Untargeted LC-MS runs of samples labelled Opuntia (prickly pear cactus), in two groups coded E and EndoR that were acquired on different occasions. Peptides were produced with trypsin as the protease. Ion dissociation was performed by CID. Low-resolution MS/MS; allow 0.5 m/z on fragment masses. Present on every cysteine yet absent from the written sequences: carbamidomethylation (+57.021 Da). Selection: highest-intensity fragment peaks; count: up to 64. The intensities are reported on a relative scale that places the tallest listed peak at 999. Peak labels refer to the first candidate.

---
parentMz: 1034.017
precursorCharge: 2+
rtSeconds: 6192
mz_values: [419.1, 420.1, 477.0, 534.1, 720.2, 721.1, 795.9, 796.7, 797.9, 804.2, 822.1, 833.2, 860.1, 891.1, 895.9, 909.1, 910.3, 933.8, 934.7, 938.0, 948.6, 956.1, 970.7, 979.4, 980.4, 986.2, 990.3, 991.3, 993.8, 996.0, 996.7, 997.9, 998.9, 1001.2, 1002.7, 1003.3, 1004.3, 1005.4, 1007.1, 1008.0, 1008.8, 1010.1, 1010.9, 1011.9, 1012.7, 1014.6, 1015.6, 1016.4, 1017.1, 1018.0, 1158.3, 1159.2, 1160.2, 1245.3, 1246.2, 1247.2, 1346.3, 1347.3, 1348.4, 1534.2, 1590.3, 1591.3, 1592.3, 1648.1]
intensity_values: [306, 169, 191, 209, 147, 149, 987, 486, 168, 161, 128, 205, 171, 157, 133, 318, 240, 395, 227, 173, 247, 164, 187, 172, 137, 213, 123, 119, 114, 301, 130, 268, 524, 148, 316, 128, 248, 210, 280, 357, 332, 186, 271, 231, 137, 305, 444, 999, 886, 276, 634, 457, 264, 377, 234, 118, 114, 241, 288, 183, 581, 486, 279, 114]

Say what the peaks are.
419.1 (y3 +PFR); 534.1 (y4 +D); 720.2 (y5 +W); 833.2 (y6 +L); 1158.3 (y9 +PLD); 1245.3 (y10 +S); 1346.3 (y11 +T); 795.9 (y13++ +PF); 860.1 (y14++ +E); 933.8 (y15++ +F); 990.3 (y16++ +I); 477.0 (b4); 721.1 (b6 +PF); 822.1 (b7 +T); 909.1 (b8 +S); 1347.3 (b12); 804.2 (b7-H2O); 891.1 (b8-H2O); 1159.2 (y9 M+1); 1246.2 (y10 M+1)

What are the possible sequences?
SIFEPFTSPLDLWDPFR (99%)

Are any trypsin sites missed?
Zero.